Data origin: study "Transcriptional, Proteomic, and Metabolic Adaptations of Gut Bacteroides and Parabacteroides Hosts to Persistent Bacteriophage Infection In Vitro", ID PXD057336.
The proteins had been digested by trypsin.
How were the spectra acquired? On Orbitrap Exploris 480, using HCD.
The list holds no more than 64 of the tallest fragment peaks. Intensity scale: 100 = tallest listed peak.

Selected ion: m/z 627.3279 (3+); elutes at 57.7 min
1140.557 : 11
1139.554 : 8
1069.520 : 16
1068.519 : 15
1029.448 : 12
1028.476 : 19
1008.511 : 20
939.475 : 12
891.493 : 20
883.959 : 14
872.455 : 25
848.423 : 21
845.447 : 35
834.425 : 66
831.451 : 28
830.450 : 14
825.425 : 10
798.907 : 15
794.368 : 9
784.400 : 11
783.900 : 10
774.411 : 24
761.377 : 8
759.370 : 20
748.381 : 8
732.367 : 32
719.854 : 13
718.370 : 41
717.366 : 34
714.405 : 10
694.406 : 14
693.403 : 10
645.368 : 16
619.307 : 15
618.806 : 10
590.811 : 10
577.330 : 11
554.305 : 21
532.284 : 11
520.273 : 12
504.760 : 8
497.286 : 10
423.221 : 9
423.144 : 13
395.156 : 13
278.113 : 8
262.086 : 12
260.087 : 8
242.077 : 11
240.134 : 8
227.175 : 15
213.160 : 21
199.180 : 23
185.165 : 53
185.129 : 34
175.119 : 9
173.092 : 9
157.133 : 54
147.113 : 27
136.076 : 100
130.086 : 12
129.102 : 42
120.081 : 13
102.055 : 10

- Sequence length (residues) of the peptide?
  It contains 16 residues.

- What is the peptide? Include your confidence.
  AIEKADMLYAEIDRNK (fairly high)

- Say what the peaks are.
  imm E (102.055), y1-H2O (129.102), y1-NH3 (130.086), imm Y (136.076), y1 (147.113), a2 (157.133), b2 (185.129), y8²⁺ (504.760), y4 (532.284), y5 (645.368), y12²⁺ (719.854), b7 (759.370), y6 (774.411), y13²⁺ (783.900), y13²⁺ M+1 (784.400), y7 (845.447), y14²⁺ (848.423), b8 (872.455), y8 (1008.511)
Probably mixed in: DSGYIYGPGAPR, 2+, precursor 626.80. Ions: y1 (175.119), b3 (260.087), y5 (497.286), y6 (554.305), y7 (717.366), y8 (830.450)